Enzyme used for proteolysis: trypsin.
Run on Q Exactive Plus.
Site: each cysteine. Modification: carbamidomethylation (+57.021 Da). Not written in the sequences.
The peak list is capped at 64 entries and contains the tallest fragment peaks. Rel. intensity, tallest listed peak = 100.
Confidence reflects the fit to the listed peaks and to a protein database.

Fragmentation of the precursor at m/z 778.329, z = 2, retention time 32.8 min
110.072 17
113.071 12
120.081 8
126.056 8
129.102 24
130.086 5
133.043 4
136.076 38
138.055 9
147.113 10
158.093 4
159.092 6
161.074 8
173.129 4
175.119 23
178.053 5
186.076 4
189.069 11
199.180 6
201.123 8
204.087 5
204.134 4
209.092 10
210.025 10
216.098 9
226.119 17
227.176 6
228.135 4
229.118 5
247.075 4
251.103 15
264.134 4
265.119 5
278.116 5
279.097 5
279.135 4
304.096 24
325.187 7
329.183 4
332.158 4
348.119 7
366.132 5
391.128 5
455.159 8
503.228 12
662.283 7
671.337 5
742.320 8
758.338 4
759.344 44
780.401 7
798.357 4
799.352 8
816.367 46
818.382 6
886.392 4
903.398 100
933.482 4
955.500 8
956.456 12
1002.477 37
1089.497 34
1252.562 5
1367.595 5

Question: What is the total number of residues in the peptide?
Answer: 14 amino acid residues.

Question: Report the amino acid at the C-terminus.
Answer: Residue: arginine (R).

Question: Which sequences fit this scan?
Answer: GMDYSVSGPPCTER (high, 99%)

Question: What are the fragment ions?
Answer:
mz,ion
133.043,immonium C(cam)
136.076,immonium Y
158.093,y1-17
161.074,a2
175.119,y1
189.069,b2
247.075,int(MD)
251.103,int(YS)
279.097,int(DY)
304.096,b3
348.119,int(DYS-18)
366.132,int(DYS)
391.128,int(CTE)
742.320,y6-17
759.344,y6
798.357,y7-18
816.367,y7
903.398,y8
1089.497,y10
1252.562,y11
1367.595,y12

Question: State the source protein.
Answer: Myogenesis regulating glycosidase (MYORG, A0AC11B5G8), residues 214 to 227.